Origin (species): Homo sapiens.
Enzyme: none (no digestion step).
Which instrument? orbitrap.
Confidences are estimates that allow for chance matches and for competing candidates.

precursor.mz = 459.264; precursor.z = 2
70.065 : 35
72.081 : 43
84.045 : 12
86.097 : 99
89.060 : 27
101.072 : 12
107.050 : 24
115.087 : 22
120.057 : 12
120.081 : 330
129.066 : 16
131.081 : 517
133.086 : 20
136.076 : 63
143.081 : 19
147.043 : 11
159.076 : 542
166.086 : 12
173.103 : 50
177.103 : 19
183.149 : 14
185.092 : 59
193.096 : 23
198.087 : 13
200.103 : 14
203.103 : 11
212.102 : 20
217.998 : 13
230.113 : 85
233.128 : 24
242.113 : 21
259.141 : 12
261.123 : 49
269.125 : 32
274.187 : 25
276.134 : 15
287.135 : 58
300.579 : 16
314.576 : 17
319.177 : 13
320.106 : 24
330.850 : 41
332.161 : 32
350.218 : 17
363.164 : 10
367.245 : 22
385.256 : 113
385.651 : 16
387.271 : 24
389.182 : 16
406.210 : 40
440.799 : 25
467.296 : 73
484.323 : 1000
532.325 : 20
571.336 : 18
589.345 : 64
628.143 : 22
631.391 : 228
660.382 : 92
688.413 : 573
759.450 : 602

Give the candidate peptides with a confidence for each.
SAAGFPIRV
ID confidence: confident, 99%

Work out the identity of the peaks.
274.187	y2 +RV
387.271	y3 +I
484.323	y4 +P
631.391	y5 +F
688.413	y6 +G
759.450	y7 +A
159.076	b2 +SA
230.113	b3 +A
287.135	b4 +G
467.296	y4-NH3
212.102	b3-H2O
269.125	b4-H2O
131.081	a2
259.141	a4
101.072	internal AG-CO
115.087	internal AA-CO
129.066	internal AG
143.081	internal AA
200.103	internal AAG
276.134	internal AGF
367.245	internal PIR
70.065	immonium P
72.081	immonium V
86.097	immonium L/I
120.081	immonium F

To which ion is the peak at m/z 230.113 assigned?
Peak at m/z 230.113, assigned b3: the first 3 residues (SAA), charge 1+.